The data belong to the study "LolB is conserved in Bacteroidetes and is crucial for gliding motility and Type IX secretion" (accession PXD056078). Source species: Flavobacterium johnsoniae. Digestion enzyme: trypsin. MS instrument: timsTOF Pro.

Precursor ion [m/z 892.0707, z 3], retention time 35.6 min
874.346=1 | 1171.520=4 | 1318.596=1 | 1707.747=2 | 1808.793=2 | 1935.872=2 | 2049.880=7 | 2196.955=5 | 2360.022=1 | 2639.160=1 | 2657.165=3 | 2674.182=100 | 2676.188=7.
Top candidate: LGGSYFNQTASTEFPTVGGHDAM[+15.9949]DR [very likely, 90%]
Mods: oxidation on M23
Molecular formula: C114H168N32O41S
Mass error: +5.1 ppm
Share of listed intensity explained: 88%
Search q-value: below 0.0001
Taxon: Flavobacterium johnsoniae
Observed mass: 2673.190 Da
Stretches of unproven order: L1-S4, Q8-E13, P15-V17, G18-R25
Peak annotations:
874.346 y8
1171.520 y11
1318.596 y12
1935.872 y18
2049.880 y19
2196.955 y20
2360.022 y21
2674.182 parent